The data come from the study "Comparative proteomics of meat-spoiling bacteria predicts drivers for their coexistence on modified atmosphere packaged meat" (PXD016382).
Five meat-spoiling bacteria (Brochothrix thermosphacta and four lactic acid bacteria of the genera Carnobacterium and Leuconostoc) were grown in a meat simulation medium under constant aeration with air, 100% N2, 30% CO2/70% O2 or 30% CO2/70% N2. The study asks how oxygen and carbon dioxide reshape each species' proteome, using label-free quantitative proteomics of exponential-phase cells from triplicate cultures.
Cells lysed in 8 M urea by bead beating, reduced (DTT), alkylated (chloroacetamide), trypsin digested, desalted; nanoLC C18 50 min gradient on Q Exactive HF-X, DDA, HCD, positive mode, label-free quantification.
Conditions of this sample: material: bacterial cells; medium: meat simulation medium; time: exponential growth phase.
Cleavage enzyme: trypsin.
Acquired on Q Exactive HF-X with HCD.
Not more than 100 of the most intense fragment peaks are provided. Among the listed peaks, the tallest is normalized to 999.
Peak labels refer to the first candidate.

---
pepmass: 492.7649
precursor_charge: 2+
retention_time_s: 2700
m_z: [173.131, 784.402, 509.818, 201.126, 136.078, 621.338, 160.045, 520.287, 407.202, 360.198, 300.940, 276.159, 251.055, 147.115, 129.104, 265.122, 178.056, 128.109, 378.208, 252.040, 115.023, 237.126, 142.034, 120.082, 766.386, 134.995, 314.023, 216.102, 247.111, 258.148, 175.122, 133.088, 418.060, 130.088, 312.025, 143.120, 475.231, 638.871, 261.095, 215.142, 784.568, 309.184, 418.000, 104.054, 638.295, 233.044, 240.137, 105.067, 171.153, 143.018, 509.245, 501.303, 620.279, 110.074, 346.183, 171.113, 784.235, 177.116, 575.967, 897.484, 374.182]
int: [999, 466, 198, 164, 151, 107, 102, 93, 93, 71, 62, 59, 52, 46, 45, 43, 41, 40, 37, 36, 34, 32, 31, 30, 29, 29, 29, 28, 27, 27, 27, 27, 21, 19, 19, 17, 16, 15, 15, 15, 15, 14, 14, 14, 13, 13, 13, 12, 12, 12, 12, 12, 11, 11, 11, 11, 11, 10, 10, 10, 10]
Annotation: 104.054 [Imm-M], 129.104 [y1-H2O], 130.088 [y1-NH3], 136.078 [Imm-Y], 147.115 [y1], 173.131 [a2], 201.126 [b2], 215.142 [TL internal], 237.126 [YT-CO internal], 247.111 [YT-H2O internal], 258.148 [y2-H2O], 261.095 [ME internal], 265.122 [YT internal], 276.159 [y2], 346.183 [b3-H2O], 360.198 [IYT-H2O internal], 374.182 [LME internal], 378.208 [IYT internal], 407.202 [y3], 475.231 [TLME internal], 520.287 [y4], 621.338 [y5], 766.386 [y6-H2O], 784.402 [y6], 897.484 [y7]
Interpretation: SIYTLMEK, 0.99
Modifications: none | Precursor error: +15.7 ppm | Intensity explained: 71% | Backbone bonds with an ion: 7 of 7 | Taxon: Carnobacterium divergens | Precursor neutral mass: 983.515 Da | Residues whose order the peaks leave open: none